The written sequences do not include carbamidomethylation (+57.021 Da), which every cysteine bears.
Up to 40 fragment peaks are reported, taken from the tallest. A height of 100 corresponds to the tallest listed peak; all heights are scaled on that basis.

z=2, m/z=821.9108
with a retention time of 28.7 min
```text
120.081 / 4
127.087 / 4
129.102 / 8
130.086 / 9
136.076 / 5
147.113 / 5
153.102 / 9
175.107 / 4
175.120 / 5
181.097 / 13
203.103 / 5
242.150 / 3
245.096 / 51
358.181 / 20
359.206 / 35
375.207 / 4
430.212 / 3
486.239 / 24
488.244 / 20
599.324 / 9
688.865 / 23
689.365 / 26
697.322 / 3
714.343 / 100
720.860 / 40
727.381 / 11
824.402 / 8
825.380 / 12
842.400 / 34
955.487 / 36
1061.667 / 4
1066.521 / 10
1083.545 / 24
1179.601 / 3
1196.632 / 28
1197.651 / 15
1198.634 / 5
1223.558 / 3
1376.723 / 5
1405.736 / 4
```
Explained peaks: 175.120 (y1+); 359.206 (y3+); 488.244 (y4+); 714.343 (y6+); 842.400 (y7+); 955.487 (y8+); 1083.545 (y9+); 1196.632 (y10+); 720.860 (y12++); 203.103 (b2+); 697.322 (y6-NH3+); 824.402 (y7-H2O+); 825.380 (y7-NH3+); 1066.521 (y9-NH3+); 1179.601 (y10-NH3+); 1376.723 (y12-CH4SO+); 688.865 (y12-CH4SO++); 175.107 (a2+); 242.150 (int(LQ)); 245.096 (int(PM[Oxidation])); 358.181 (int(PM[Oxidation]L)); 486.239 (int(PM[Oxidation]LQ)); 599.324 (int(PM[Oxidation]LQL)); 727.381 (int(PM[Oxidation]LQLQ)); 689.365 (y12-CH4SO++ 13C)
Peptide: TTPM[Oxidation]LQLQPEEPSR [near certain]
Molecular formula: C69H115N19O25S
Share of listed intensity explained: 85%
Cleavages seen: 9 of 13
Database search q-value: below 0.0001
Precursor neutral mass: 1641.807 Da
Order not fixed by the main ion series: P3-M4, P9-E10, P12-S13

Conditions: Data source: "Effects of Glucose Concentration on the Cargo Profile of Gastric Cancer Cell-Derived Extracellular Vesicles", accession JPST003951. Species of origin: Mus musculus. Sample details: strain: GAN-KP gastric cancer cells; material: extracellular vesicles from conditioned medium. The protein sample was treated with trypsin for digestion. MS/MS acquired on Q Exactive.